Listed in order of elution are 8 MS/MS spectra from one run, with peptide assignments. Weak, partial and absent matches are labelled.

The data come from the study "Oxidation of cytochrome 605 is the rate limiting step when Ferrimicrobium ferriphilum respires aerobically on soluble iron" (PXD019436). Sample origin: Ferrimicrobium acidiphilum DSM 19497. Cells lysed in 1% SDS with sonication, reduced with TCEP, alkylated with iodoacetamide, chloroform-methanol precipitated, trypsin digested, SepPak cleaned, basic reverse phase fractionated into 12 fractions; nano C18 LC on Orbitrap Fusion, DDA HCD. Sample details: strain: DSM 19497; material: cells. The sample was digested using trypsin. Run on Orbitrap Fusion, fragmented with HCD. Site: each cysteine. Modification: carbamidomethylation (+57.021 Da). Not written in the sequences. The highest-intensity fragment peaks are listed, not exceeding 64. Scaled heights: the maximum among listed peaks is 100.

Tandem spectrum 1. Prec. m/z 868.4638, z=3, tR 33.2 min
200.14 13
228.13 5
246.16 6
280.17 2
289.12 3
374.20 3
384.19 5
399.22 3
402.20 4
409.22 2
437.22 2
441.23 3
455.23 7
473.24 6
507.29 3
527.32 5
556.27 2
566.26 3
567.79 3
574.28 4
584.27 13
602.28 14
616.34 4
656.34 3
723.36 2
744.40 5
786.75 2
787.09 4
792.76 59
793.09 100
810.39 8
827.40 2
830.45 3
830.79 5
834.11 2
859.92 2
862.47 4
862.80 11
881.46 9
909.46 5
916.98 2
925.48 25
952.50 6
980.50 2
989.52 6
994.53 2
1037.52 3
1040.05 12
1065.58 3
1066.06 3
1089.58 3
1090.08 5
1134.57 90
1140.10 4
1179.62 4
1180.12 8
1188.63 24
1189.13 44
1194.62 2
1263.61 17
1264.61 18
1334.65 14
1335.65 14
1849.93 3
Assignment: NLPTVTKPTSQLEELAHQAAVEAR
Match confidence: 0.99
Could also be: none close
Elemental formula: C112H187N33O38; Precursor error: -0.7 ppm; Explained intensity: 59%; Bond coverage: 14 of 23; Source protein: Cysteine-rich secretory protein family protein (FEAC_13360, A0A0D8FV72); Measured neutral mass: 2602.370 Da
Peak identities: 793.09 -> y22³⁺ 13C; 792.76 -> y22³⁺; 1189.13 -> y22²⁺ 13C; 925.48 -> y17²⁺; 1188.63 -> y22²⁺; 200.14 -> a2; 1040.05 -> y19²⁺; 862.80 -> prec-NH3³⁺; 881.46 -> y8; 1180.12 -> y22-NH3²⁺; 952.50 -> y9; 989.52 -> y18²⁺; 246.16 -> y2; 744.40 -> y7; 1090.08 -> y20²⁺ 13C; 830.79 -> y23³⁺ 13C; 228.13 -> b2; 527.32 -> internal PTVTK; 616.34 -> y6; 1179.62 -> b22²⁺; 1140.10 -> y21²⁺; 862.47 -> prec-H2O³⁺; 441.23 -> y8²⁺; 507.29 -> b5-H2O; 1089.58 -> y20²⁺; 1849.93 -> y17; 1065.58 -> y10; 830.45 -> y23³⁺; 399.22 -> internal PTVT; 994.53 -> b18²⁺; 1194.62 -> y11
Probably co-isolated: SGGSLAEPGAVSWQFSR/2 at m/z 868.42, with 289.12 -> b4; 402.20 -> b5; 409.22 -> y3; 473.24 -> b6; 602.28 -> b7; 723.36 -> y5; 810.39 -> y6; 827.40 -> b10; 909.46 -> y7; 980.50 -> y8; 1037.52 -> y9; 1134.57 -> y10; 1263.61 -> y11; 1334.65 -> y12

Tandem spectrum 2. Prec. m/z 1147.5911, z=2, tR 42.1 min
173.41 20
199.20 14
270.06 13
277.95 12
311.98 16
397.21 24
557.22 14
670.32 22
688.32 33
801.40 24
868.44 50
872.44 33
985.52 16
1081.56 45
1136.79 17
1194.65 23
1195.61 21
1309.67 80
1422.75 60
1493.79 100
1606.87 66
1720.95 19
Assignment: AESTGEIIALDINVGDTVVYSK
Match confidence: 0.90
Could also be: none close
Elemental formula: C100H164N24O37; Precursor error: -0.6 ppm; Explained intensity: 85%; Bond coverage: 8 of 21; Source protein: Co-chaperonin GroES (groS1, A0A0D8FX15); Measured neutral mass: 2293.168 Da
Peak identities: 1493.79 -> y14; 1309.67 -> y12; 1606.87 -> y15; 1422.75 -> y13; 868.44 -> y8; 1081.56 -> y10; 688.32 -> b7; 872.44 -> b9; 801.40 -> b8; 397.21 -> y3; 1194.65 -> y11; 670.32 -> b7-H2O; 1195.61 -> b12-H2O; 985.52 -> b10; 557.22 -> b6-H2O

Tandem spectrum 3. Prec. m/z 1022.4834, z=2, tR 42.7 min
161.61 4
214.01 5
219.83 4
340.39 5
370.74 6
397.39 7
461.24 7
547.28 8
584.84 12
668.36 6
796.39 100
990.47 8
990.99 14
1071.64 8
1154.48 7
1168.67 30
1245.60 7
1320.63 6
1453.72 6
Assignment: M[Oxidation]SGWLAHWQELLDQDAK
Match confidence: 0.60
Could also be: something else (0.40)
Measured neutral mass: 2042.952 Da
Peak identities: 461.24 -> y4; 1245.60 -> y10; 1453.72 -> y12

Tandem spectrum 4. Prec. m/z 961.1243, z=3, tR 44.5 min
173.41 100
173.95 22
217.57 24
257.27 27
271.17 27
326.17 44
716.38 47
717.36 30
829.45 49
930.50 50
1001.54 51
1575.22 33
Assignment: ITEIDPADALEYECM[Oxidation]LATINAEVGAR
Match confidence: 0.60
Could also be: something else (0.40)
Measured neutral mass: 2880.351 Da
Peak identities: 1001.54 -> y10; 930.50 -> y9; 829.45 -> y8; 716.38 -> y7; 326.17 -> b3-H2O

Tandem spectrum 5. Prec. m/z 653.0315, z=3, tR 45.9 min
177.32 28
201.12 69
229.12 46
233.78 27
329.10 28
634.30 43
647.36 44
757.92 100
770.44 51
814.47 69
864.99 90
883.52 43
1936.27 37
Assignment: DLTLFAYLHLAAEPALAK
Match confidence: 0.90
Could also be: none close
Elemental formula: C93H145N21O25; Precursor error: +0.3 ppm; Explained intensity: 76%; Bond coverage: 5 of 17; Source protein: Alanine dehydrogenase 1 (ald, A0A0D8FYF4); Measured neutral mass: 1956.073 Da
Peak identities: 757.92 -> y14²⁺; 864.99 -> y16²⁺; 814.47 -> y15²⁺; 201.12 -> a2; 770.44 -> y8; 229.12 -> b2; 647.36 -> prec-NH3³⁺; 883.52 -> y9

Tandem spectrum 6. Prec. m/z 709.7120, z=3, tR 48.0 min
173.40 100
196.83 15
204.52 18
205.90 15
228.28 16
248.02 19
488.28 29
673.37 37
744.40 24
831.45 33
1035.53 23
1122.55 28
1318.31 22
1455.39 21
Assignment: IGAIYNIIFSGFSANALAER
Match confidence: 0.90
Could also be: none close
Elemental formula: C98H151N25O28; Precursor error: -0.9 ppm; Explained intensity: 44%; Bond coverage: 6 of 19; Source protein: acetate--CoA ligase (acsA1, A0A0D8FU52); Measured neutral mass: 2126.114 Da
Peak identities: 673.37 -> y6; 831.45 -> y8; 488.28 -> y4; 1122.55 -> y11; 744.40 -> y7; 1035.53 -> y10

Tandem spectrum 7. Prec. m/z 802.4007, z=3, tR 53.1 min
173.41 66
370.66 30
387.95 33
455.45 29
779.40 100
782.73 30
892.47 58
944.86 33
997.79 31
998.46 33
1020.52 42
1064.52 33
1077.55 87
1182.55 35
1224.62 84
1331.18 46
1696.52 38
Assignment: VCLFAQDFTVFGGALGEVFAEK
Match confidence: 0.60
Could also be: something else (0.40)
Measured neutral mass: 2404.180 Da
Peak identities: 1077.55 -> y11; 1224.62 -> y12; 892.47 -> y8; 1020.52 -> y10

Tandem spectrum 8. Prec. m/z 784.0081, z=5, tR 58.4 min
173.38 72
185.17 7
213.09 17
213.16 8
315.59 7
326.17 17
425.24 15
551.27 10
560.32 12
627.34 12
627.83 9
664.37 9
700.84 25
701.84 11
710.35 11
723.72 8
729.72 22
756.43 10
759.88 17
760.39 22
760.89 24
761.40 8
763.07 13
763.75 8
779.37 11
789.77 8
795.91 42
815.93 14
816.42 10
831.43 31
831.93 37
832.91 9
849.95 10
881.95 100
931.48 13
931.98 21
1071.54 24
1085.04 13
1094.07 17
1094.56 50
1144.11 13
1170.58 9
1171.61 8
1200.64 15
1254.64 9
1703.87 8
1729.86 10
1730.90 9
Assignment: TGINGLSIADEVTM[Oxidation]VIVPDLVTAATRPDGTIDLAM[Oxidation]WK
Match confidence: 0.90
Could also be: none close
Elemental formula: C171H283N43O57S2; Precursor error: +0.8 ppm; Explained intensity: 57%; Bond coverage: 10 of 36; Source protein: Phage tail sheath protein (FEAC_28460, A0A0D8FR14); Measured neutral mass: 3915.004 Da
Peak identities: 881.95 -> y16²⁺; 795.91 -> y14²⁺; 831.93 -> y15²⁺ 13C; 831.43 -> y15²⁺; 700.84 -> y12-H2O²⁺; 1071.54 -> b11; 760.89 -> y13²⁺ 13C; 760.39 -> y13²⁺; 729.72 -> y20³⁺; 931.98 -> y17²⁺ 13C; 213.09 -> internal PD; 1094.07 -> y20²⁺; 326.17 -> internal PDL; 425.24 -> internal IVPD; 931.48 -> y17²⁺; 779.37 -> y6; 756.43 -> b8; 551.27 -> y4; 849.95 -> y16-CH4SO²⁺; 1254.64 -> b13-NH3; 213.16 -> internal VI; 185.17 -> internal VI-CO